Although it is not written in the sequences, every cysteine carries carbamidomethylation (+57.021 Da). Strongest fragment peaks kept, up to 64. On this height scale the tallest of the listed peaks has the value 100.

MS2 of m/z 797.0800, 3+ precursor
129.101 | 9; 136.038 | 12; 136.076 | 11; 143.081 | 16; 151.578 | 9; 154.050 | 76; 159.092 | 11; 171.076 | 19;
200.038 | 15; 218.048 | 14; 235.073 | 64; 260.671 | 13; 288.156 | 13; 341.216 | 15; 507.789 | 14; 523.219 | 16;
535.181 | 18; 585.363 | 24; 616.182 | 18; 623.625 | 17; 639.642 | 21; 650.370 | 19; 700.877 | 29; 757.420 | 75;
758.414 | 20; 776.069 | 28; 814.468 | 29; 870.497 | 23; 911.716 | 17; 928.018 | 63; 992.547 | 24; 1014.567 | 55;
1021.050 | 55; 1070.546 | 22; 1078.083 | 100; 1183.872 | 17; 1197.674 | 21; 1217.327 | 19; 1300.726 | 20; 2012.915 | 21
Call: SM[Oxidation]NGEDLLLTGEVSWRPLVEK, probability 90%
Mods: oxidation on M2
Molecular formula: C104H169N27O35S
Monoisotopic mass: 2388.1995 Da
Source protein: Ubiquinol-cytochrome c reductase complex assembly factor 1 (UQCC1, Q9NVA1)
Neutral mass: 2388.218 Da
Residues the ladder does not order: S1-M2, T10-V13, S14-R16, P17-K21
Ions assigned: [(129.101, "y1-H2O"), (159.092, "imm W"), (171.076, "b2-CH4SO"), (235.073, "b2"), (507.789, "y8++"), (535.181, "b5"), (585.363, "y5"), (700.877, "y12++"), (757.420, "y13++"), (870.497, "y15++"), (928.018, "y16++"), (992.547, "y17++"), (1014.567, "y8"), (1021.050, "y18++"), (1078.083, "y19++")]

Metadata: The material is from Homo sapiens. The method of fragmentation was HCD.